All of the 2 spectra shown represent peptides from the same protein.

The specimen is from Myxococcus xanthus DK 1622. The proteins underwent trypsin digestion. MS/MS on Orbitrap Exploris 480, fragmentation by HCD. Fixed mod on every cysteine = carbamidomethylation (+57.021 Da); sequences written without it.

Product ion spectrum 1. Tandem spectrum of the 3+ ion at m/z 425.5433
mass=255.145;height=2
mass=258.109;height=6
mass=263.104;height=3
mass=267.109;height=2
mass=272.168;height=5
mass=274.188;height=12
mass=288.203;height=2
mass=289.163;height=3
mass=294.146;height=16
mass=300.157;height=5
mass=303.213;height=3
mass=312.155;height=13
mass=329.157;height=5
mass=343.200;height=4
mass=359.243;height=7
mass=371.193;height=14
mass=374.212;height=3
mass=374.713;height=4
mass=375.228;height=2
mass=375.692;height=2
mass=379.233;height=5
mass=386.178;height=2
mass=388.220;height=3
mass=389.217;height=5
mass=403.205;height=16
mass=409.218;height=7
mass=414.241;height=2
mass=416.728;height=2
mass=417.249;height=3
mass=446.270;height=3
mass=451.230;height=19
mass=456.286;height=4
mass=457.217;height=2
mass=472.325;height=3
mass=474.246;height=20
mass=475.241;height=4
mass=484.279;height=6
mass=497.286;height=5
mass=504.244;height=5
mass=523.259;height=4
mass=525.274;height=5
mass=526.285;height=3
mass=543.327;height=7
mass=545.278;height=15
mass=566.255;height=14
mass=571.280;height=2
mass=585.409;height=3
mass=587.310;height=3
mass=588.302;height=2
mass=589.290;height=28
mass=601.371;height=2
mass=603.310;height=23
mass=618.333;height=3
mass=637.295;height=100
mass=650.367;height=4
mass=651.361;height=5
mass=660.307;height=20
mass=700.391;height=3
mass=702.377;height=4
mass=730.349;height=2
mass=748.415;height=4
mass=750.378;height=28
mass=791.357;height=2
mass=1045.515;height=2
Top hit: LAGEIMDAANNR
Conf.: almost certain, 99%
Explained peaks: 289.163: y2, 343.200: a4, 371.193: b4, 386.178: y3-NH3, 403.205: y3, 456.286: a5, 457.217: y4-NH3, 474.246: y4, 484.279: b5, 545.278: y5, 660.307: y6, 730.349: b7, 791.357: y7

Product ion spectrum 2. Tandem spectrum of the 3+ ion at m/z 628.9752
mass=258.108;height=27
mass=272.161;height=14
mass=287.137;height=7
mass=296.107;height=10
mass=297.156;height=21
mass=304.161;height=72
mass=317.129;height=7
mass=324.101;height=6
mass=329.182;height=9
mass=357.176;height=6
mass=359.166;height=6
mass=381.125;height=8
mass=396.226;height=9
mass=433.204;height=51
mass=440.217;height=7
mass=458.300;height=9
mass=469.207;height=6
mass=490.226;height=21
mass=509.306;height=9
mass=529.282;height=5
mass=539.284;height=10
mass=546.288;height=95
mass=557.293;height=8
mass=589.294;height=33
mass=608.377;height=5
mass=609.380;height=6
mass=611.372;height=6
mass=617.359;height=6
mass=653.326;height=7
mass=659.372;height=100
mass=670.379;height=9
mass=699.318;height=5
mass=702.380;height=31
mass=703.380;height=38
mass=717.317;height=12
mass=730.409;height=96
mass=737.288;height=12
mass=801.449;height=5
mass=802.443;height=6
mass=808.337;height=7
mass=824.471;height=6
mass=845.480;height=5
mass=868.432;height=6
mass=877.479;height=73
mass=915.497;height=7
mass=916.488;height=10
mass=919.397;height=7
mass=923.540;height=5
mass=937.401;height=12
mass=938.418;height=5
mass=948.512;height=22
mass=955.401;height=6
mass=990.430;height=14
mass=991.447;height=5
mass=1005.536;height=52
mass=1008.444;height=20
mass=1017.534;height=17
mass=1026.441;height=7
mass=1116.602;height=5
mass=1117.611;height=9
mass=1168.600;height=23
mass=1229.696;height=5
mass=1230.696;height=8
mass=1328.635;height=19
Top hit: SIAEGVCYGAFALIEER
Conf.: almost certain, 99%
Explained peaks: 258.108: AEG internal, 272.161: b3, 287.137: y2-NH3, 296.107: CY-CO internal, 304.161: y2, 317.129: GVC internal, 324.101: CY internal, 357.176: AEGV internal, 381.125: CYG internal, 433.204: y3, 440.217: b5-H2O, 539.284: b6-H2O, 546.288: y4, 557.293: b6, 659.372: y5, 699.318: b7-H2O, 717.317: b7, 730.409: y6, 877.479: y7, 919.397: b9-H2O, 937.401: b9, 948.512: y8, 990.430: b10-H2O, 1005.536: y9, 1008.444: b10, 1168.600: y10, 1328.635: y11

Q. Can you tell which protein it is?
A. Small ribosomal subunit protein uS7 (rpsG, Q1D778).

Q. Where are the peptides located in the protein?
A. SIAEGVCYGAFALIEER (37-53), LAGEIMDAANNR (120-131).

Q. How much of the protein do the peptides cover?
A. Residue count: 29 covered of 156 total (19%).